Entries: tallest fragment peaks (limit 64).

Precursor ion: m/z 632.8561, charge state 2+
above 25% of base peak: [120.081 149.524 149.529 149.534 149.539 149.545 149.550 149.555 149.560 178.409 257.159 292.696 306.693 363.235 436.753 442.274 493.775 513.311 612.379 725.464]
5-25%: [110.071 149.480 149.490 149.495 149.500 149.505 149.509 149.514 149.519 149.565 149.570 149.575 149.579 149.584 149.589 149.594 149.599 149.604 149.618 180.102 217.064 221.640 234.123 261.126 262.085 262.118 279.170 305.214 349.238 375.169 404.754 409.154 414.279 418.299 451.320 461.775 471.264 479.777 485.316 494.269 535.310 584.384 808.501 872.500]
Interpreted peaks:
y2: 279.170
b1: 442.274
b2: 513.311
b3: 612.379
b4: 725.464
b4++: 363.235
b5: 872.500
b5++: 436.753
b6++: 493.775
b5-CH4SO: 808.501
a1: 414.279
a2: 485.316
a3: 584.384
int(LM(+15.99)N): 375.169
int(M(+15.99)NF): 409.154
immonium H: 110.071
immonium F: 120.081
tag ion: 305.214
Candidates:
1. (+304.21)-HAVLM(+15.99)NFL - 0.98
Mods: a TMTpro tag on the N-terminus and oxidation on M5 | Elemental formula: C52[13C]7H94N12[15N]2O14S | Theoretical neutral mass: 1263.6970 Da | Precursor error: +0.5 ppm | Share of listed intensity explained: 37% | Cleavages seen: 6 of 7 | Protein: Coatomer subunit gamma-1 (COPG1, Q9Y678) | Location: 394-401

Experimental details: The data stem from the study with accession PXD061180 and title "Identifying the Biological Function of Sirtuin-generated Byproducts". Sample origin: Homo sapiens. The study asks whether O-acetyl-ADP-ribose, a byproduct of sirtuin deacetylation, and related metabolites bind proteins. HCT116 cell lysates were treated with water or each metabolite, heated over a temperature gradient, and the soluble proteome was quantified in one TMTpro multiplex using a proteome integral solubility (PISA) assay. The runs are basic reversed-phase fractions of that single multiplex. Digestion: trypsin. MS/MS on Orbitrap Fusion Lumos, fragmentation by HCD.